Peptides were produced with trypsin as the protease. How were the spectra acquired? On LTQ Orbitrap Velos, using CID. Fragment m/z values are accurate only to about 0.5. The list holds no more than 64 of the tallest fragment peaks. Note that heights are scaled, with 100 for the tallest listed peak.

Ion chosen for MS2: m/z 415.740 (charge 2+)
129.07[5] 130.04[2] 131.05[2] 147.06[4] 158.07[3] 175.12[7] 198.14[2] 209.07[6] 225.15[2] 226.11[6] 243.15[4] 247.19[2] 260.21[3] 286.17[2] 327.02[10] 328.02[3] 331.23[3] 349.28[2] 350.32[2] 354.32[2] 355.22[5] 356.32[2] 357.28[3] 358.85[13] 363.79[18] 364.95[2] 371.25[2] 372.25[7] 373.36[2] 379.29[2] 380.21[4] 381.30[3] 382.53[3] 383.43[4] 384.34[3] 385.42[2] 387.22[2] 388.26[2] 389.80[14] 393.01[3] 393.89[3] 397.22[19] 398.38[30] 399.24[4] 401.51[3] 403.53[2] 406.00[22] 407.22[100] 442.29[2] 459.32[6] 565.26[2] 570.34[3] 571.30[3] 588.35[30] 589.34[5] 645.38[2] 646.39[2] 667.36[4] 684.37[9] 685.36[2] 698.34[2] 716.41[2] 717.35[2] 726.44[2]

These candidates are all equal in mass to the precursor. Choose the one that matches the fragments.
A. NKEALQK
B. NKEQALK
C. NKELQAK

B: NKEQALK.

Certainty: almost certain
Fragment assignments: 129.07 = y1-H2O | 147.06 = y1 | 225.15 = b2-H2O | 226.11 = b2-NH3 | 260.21 = y2 | 331.23 = y3 | 355.22 = b3-NH3 | 358.85 = y6++ | 372.25 = b3 | 373.36 = b3 isotope | 407.22 = precursor-H2O++ | 459.32 = y4 | 570.34 = y5-H2O | 588.35 = y5 | 589.34 = y5 isotope | 667.36 = b6-NH3 | 684.37 = b6 | 685.36 = b6 isotope | 716.41 = y6